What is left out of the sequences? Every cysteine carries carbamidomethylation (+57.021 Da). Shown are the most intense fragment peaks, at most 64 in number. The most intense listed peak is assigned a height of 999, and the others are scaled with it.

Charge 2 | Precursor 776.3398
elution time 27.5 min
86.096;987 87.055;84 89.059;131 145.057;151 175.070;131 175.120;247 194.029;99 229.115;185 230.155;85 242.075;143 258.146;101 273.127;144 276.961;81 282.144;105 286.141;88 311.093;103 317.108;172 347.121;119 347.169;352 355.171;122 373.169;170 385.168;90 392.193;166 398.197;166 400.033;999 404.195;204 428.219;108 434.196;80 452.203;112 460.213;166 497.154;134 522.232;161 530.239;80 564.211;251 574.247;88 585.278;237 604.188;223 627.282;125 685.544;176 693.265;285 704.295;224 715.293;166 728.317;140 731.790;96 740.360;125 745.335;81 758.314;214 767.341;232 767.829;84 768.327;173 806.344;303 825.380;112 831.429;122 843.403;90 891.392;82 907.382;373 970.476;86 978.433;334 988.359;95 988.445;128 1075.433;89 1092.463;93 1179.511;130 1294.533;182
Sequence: SGIDSNATLECGGDR 99%
PTMs: only the fixed ones; Monoisotopic mass: 1550.6631 Da; Error: +1.3 ppm; Explained intensity: 46%; Cleavages seen: 11 of 14; Measured neutral mass: 1550.665 Da; Residues the ladder does not order: S1-I3, G13-D14
Interpreted peaks: imm. L/I 86.096, imm. N 87.055, y1 175.120, b3 258.146, int. GID 286.141, int. DSN 317.108, y3 347.169, b4 373.169, y4 404.195, y5 564.211, b6 574.247, b7-H2O 627.282, y6 693.265, b8-H2O 728.317, p-H2O++ 767.341, p-NH3++ 767.829, y7 806.344, y8 907.382, y9 978.433, b10 988.445, y10-NH3 1075.433, y10 1092.463, y11 1179.511, y12 1294.533

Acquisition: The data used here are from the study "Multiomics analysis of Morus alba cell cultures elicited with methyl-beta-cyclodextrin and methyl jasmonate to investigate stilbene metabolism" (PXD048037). Sample species: Morus alba. The peptides result from digestion with trypsin. Spectra were acquired by CID fragmentation; the instrument was 6550 iFunnel Q-TOF LC/MS.